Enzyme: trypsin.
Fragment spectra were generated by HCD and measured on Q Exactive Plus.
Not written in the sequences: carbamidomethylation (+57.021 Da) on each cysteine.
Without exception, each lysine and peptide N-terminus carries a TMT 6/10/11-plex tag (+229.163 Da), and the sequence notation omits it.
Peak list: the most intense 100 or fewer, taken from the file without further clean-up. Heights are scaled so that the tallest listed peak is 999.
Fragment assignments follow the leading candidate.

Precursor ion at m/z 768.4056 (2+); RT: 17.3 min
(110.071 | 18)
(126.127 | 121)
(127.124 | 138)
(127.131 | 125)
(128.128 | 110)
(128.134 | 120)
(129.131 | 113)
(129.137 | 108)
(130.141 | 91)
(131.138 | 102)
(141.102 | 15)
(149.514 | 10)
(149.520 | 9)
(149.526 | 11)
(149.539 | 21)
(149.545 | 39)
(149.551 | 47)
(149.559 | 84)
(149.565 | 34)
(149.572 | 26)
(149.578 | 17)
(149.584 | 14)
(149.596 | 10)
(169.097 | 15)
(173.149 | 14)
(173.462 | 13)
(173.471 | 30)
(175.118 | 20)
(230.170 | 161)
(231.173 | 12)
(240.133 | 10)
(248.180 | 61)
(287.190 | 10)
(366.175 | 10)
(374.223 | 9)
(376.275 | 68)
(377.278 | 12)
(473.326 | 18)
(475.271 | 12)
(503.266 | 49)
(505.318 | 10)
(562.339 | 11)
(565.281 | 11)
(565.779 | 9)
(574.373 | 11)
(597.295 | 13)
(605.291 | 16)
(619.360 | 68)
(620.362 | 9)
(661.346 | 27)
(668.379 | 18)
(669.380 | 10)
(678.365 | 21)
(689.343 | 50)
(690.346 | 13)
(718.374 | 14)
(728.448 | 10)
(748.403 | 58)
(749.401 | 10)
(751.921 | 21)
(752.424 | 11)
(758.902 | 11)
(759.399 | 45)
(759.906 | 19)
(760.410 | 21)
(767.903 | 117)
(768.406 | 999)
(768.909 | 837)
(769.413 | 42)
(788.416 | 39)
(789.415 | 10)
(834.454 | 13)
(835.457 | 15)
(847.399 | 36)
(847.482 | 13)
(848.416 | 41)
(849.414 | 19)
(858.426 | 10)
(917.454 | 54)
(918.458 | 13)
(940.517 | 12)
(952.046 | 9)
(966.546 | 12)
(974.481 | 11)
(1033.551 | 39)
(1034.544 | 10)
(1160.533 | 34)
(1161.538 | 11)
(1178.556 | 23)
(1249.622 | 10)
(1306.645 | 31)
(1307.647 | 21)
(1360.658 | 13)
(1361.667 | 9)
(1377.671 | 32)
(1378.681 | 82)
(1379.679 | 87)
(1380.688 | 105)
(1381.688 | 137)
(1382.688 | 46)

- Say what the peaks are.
  376.275 y1 +K
505.318 y2 +E
562.339 y3 +G
619.360 y4 +G
748.403 y5 +E
1033.551 y7 +WV
1249.622 y9 +SE
287.190 b1 +G
374.223 b2 +S
503.266 b3 +E
689.343 b4 +W
788.416 b5 +V
917.454 b6 +E
974.481 b7 +G
1160.533 b9 +GE
475.271 a3
661.346 a4
759.399 p-H2O++
768.406 p++
230.170 tag ion
126.127 reporter
127.124 reporter
127.131 reporter
128.128 reporter
128.134 reporter
129.131 reporter
129.137 reporter
130.141 reporter
131.138 reporter
231.173 tag ion M+1
377.278 y1 M+1
620.362 y4 M+1
690.346 b4 M+1
749.401 y5 M+1
759.906 p-H2O++ M+1
760.410 p-H2O++ M+2
768.909 p++ M+1
769.413 p++ M+2
789.415 b5 M+1
918.458 b6 M+1
1161.538 b9 M+1

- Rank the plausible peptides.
  GSEWVEGGEK
Estimated probability: 99%

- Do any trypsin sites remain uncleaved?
  Count: 0.